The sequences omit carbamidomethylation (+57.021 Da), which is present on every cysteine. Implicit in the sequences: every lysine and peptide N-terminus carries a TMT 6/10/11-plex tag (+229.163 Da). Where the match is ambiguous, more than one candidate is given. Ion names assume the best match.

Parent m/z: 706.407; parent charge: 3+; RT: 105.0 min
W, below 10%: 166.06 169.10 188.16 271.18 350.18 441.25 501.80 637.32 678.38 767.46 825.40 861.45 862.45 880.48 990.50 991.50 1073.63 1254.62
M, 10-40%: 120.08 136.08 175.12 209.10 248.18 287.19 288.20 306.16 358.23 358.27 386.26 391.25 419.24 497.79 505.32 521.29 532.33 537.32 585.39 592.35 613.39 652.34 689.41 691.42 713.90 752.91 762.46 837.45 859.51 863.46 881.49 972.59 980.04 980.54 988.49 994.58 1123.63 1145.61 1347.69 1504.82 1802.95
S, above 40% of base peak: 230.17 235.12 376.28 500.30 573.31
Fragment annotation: none
Match: unknown

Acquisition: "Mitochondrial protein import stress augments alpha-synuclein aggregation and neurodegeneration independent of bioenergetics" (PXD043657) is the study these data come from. The sample comes from Mus musculus. Experimental condition: material: spinal cord, Triton X-100 insoluble fraction; extract: 0.5% Triton X-100 insoluble fraction. The protease used was trypsin. Run on Orbitrap Fusion Lumos.